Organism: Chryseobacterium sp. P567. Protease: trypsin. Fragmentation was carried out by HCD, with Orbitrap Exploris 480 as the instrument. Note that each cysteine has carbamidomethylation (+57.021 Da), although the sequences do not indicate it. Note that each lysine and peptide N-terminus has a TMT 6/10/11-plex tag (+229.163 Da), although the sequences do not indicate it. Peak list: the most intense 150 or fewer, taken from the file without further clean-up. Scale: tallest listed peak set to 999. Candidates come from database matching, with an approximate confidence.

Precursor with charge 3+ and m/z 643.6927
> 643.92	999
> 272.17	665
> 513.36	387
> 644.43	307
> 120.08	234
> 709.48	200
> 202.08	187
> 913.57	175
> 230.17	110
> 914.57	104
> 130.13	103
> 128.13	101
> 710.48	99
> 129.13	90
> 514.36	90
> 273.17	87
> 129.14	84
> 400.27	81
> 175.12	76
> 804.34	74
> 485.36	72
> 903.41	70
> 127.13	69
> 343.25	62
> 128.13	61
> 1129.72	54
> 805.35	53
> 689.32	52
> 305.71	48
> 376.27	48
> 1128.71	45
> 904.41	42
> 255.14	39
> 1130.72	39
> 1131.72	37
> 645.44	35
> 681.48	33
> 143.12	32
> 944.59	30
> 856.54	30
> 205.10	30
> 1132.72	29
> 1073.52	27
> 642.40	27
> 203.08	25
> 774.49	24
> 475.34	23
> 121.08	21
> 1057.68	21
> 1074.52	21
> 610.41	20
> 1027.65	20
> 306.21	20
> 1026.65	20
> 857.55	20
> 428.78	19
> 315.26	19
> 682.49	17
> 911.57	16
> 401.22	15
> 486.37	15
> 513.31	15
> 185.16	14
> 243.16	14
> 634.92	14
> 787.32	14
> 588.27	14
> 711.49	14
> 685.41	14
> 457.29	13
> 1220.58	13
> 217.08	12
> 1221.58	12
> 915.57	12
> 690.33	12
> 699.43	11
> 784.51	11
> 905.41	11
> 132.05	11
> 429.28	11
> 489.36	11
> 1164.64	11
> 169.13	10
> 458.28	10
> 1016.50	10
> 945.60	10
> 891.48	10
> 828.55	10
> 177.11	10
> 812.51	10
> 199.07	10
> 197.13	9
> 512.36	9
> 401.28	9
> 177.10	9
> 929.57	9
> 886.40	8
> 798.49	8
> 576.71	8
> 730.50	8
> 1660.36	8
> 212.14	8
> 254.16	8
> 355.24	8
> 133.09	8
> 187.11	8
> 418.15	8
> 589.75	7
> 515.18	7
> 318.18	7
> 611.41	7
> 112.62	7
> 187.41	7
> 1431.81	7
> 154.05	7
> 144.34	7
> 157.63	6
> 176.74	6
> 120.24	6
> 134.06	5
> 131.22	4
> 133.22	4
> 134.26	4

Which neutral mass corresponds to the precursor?
First m/z − 1.00728, then × 3: 1928.056 Da.

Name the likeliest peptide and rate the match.
LGIPVFGIVDTNSDPR
Certainty: 99%

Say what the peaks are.
imm F	120.08
imm F iso1	121.08
reporter	127.13
reporter	128.13
reporter	128.13
reporter	129.13
reporter	129.14
reporter	130.13
internal-PV-CO	169.13
y1+	175.12
internal-FG-CO	177.10
internal-PV	197.13
internal-DT-H2O	199.07
internal-FG	205.10
internal-DT	217.08
whole tag	230.17
y2-H2O+	254.16
y2-NH3+	255.14
y2+	272.17
y2+ iso1	273.17
a1+	315.26
internal-FGI	318.18
b1+	343.25
b2+	400.27
internal-PVFG	401.22
b2+ iso1	401.28
internal-DTNS	418.15
a3+	485.36
a3+ iso1	486.37
b3+	513.36
b3+ iso1	514.36
y5+	588.27
b4+	610.41
b4+ iso1	611.41
a5+	681.48
a5+ iso1	682.49
y6+	689.32
y6+ iso1	690.33
b5+	709.48
b5+ iso1	710.48
b5+ iso2	711.49
y7-NH3+	787.32
y7+	804.34
y7+ iso1	805.35
a6+	828.55
b6+	856.54
b6+ iso1	857.55
y8+	903.41
y8+ iso1	904.41
y8+ iso2	905.41
b7+	913.57
b7+ iso1	914.57
b7+ iso2	915.57
y9+	1016.50
b8+	1026.65
b8+ iso1	1027.65
y10+	1073.52
y10+ iso1	1074.52
y11+	1220.58
y11+ iso1	1221.58

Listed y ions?
y1, y2, y5, y6, y7, y8, y9, y10 and y11.